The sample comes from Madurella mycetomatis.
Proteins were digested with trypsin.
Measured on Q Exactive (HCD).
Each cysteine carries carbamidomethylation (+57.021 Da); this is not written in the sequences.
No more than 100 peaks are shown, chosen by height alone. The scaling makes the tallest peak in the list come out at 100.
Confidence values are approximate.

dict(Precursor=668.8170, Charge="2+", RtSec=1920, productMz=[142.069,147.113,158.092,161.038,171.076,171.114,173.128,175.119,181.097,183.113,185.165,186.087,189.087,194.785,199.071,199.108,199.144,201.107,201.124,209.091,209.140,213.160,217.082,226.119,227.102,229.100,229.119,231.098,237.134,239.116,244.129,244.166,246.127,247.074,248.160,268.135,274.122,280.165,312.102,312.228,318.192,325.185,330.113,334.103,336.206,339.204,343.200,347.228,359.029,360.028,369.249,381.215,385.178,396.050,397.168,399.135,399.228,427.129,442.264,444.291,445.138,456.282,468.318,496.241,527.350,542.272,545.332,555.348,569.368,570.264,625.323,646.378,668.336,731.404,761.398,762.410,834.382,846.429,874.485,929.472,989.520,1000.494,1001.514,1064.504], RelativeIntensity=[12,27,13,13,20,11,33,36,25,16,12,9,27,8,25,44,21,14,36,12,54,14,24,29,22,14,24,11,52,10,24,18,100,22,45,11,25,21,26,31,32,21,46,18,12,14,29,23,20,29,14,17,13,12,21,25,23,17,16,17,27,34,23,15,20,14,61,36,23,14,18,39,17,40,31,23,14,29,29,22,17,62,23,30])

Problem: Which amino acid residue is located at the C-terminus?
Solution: Lysine, symbol K.

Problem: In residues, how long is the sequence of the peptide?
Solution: It contains 12 residues.

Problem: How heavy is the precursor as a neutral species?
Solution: 1335.619 Da, i.e. (m/z − 1.00728) × 2.

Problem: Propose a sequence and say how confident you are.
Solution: ESMDIDTPTVTK 0.99

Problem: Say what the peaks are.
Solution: 147.113: y_1, 189.087: a_2, 199.071: b_2-H2O, 217.082: b_2, 248.160: y_2, 330.113: b_3-H2O, 347.228: y_3, 445.138: b_4-H2O, 545.332: y_5, 646.378: y_6, 761.398: y_7, 874.485: y_8, 989.520: y_9

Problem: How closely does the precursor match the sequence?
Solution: theoretical_mz=668.8187; error=-2.5 ppm.

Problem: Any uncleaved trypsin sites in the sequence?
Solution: Count: 0.

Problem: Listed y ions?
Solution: y1, y2, y3, y5, y6, y7, y8 and y9.

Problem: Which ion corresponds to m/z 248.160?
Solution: At m/z 248.160 the ion is y_2, which denotes the last 2 residues (TK), charge 1+.